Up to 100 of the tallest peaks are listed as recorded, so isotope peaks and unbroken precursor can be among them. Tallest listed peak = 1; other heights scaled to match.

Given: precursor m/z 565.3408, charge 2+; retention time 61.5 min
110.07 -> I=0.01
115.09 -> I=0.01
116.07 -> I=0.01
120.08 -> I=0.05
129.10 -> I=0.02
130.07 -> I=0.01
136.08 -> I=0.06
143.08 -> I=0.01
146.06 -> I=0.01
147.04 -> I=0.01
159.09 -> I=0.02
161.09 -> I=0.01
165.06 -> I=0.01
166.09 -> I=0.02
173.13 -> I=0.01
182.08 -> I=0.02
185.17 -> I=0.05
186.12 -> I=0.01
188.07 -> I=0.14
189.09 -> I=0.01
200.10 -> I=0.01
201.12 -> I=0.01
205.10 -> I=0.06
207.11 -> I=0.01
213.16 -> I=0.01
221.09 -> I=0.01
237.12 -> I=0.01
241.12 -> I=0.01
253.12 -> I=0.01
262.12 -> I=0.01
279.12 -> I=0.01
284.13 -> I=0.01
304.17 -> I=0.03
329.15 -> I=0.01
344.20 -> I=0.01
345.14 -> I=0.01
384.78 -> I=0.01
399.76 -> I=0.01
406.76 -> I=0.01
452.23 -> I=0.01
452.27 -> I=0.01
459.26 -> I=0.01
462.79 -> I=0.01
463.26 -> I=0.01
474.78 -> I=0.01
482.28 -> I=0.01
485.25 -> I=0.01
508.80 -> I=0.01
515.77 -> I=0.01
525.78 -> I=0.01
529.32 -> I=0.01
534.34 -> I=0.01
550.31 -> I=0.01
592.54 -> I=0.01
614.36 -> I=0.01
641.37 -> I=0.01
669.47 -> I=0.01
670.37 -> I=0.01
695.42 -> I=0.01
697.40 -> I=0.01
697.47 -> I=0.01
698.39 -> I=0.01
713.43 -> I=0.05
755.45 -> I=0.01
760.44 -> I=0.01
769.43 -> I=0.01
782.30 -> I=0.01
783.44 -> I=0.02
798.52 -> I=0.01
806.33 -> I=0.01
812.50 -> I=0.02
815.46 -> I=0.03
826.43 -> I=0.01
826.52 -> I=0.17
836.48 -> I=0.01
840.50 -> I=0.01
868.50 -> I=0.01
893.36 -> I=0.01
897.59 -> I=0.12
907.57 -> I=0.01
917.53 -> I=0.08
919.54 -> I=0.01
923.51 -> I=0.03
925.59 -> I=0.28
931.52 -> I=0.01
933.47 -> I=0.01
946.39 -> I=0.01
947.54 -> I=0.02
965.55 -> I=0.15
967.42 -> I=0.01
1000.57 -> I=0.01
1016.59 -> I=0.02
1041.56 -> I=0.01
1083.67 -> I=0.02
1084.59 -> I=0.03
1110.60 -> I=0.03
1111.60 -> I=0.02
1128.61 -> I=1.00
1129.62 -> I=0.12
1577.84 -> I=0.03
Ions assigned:
  205.10 y1
  304.17 y2
  917.53 y7
  459.26 y7++
  1016.59 y8
  508.80 y8++
  213.16 b2
  697.47 b6
  826.52 b7
  925.59 b8
  907.57 b8-H2O
  185.17 a2
  669.47 a6
  798.52 a7
  897.59 a8
  159.09 W immonium
Candidates:
  IVKRSLEVW (0.99)
Monoisotopic mass: 1128.6655 Da; Error: +1.3 ppm; Share of listed intensity explained: 27%; Bonds covered: 5 of 8; Species: Homo sapiens; Observed mass: 1128.667 Da; Residues whose order the peaks leave open: K3-L6

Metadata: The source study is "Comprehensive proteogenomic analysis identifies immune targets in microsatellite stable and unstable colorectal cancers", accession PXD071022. Sampled organism(s): Homo sapiens. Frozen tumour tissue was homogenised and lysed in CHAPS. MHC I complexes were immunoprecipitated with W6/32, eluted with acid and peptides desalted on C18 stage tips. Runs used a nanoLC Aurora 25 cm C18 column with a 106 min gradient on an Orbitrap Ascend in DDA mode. Recorded for this sample: material: primary tumor tissue (colon); clinical group: colorectal adenocarcinoma; extract: HLA class I peptides (W6/32 immunoprecipitation). There was no protease digestion in this experiment. Data were collected on Orbitrap Ascend.